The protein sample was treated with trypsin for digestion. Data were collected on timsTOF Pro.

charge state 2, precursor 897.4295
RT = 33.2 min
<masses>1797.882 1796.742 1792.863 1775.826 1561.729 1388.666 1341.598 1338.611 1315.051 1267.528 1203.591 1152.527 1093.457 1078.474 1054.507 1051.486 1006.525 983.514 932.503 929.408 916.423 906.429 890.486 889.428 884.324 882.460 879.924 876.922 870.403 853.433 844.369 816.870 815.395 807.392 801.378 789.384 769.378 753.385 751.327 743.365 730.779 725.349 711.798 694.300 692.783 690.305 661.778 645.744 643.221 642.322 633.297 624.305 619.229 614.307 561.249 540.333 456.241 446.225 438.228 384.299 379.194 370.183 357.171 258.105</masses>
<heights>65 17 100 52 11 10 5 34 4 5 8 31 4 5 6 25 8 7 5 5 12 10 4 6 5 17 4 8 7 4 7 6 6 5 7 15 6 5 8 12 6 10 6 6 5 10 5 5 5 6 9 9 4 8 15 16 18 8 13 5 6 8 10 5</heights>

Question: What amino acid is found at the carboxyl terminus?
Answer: Lysine, written K.

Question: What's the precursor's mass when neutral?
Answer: From (m/z − 1.00728) × 2 we get 1792.844 Da.

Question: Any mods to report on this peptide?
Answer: No modification to report.

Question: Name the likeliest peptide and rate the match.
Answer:
  EQVVWTYVVEDPDSK | 99%

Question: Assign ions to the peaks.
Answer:
446.225,y4
561.249,y5
690.305,y6
1051.486,y9
1152.527,y10
1338.611,y11
258.105,b2
357.171,b3
456.241,b4
642.322,b5
743.365,b6
906.429,b7
870.403,y8-18
438.228,b4-18
624.305,b5-18
725.349,b6-18

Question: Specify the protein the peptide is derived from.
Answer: Glycylpeptide N-tetradecanoyltransferase (PDIGIT_LOCUS9953, A0A9W4XWZ9), residues 420 to 434.

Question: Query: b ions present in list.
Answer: b2, b3, b4, b5, b6 and b7.